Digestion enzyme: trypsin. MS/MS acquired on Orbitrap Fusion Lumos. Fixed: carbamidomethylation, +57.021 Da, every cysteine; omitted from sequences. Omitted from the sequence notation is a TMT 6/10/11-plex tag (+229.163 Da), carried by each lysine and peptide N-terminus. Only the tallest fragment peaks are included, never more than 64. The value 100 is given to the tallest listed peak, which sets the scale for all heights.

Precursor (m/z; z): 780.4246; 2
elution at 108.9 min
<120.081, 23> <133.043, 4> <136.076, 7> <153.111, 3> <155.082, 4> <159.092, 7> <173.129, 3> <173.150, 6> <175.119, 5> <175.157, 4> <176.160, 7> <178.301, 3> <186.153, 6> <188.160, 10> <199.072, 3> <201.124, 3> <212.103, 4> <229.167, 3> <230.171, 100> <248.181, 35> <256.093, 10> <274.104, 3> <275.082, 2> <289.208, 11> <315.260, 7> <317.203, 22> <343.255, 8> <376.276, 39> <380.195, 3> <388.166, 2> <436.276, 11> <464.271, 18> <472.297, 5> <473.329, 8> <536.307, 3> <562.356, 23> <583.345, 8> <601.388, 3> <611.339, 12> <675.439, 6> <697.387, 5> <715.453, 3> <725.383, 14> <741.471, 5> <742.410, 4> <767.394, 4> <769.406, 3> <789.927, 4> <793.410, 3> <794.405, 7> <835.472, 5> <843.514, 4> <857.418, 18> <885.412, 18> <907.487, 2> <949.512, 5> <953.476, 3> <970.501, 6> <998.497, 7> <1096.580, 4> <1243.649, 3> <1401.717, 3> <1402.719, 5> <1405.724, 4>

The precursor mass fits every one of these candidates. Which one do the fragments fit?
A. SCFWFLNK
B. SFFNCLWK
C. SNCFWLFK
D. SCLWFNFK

Option: B; peptide: SFFNCLWK. Totals of matched b and y ions: 3 for A, 13 for B, 3 for C and 3 for D.

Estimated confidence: very likely, 90%
Fragment ions:
| m/z | ion |
|---|---|
| 120.081 | F immonium |
| 133.043 | C(cam) immonium |
| 159.092 | W immonium |
| 230.171 | whole tag |
| 275.082 | int NC |
| 289.208 | a1 |
| 317.203 | b1 |
| 376.276 | y1 |
| 388.166 | int NCL |
| 436.276 | a2 |
| 464.271 | b2 |
| 562.356 | y2 |
| 583.345 | a3 |
| 611.339 | b3 |
| 675.439 | y3 |
| 697.387 | a4 |
| 725.383 | b4 |
| 835.472 | y4 |
| 857.418 | a5 |
| 885.412 | b5 |
| 949.512 | y5 |
| 970.501 | a6 |
| 998.497 | b6 |
| 1096.580 | y6 |
| 1243.649 | y7 |